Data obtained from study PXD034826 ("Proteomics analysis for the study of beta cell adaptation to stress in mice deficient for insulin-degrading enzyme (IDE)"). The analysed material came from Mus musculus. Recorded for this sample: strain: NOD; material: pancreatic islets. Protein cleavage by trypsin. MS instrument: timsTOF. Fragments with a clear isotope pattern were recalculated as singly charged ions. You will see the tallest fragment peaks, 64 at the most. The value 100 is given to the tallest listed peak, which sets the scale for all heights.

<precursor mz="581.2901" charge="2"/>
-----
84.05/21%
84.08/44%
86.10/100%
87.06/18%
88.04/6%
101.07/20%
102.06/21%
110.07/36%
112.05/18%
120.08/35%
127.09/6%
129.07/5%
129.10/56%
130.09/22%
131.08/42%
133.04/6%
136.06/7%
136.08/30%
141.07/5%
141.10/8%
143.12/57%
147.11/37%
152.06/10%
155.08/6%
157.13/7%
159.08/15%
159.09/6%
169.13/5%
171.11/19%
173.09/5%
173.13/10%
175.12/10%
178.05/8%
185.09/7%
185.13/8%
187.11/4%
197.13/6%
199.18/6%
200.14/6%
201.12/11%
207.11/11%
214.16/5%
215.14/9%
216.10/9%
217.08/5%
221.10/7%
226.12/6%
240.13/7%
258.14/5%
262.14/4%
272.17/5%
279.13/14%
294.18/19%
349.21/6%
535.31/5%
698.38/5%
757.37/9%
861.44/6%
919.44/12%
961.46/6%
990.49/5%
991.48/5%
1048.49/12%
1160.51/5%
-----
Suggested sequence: LSGFHVC[Carbamidomethyl]VDK (99%)
Modified residues: carbamidomethylation on C7
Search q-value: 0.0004
Neutral mass: 1160.566 Da
Stretches of unproven order: H5-V8
Marked peaks: 84.08 immonium K-NH3, 86.10 immonium L/I, 88.04 immonium D, 110.07 immonium H, 120.08 immonium F, 129.10 y1-H2O, 130.09 y1-NH3, 133.04 immonium C(cam), 147.11 y1, 173.13 a2, 201.12 b2, 240.13 b3-H2O, 258.14 b3, 262.14 y2, 757.37 y6, 961.46 y8, 1048.49 y9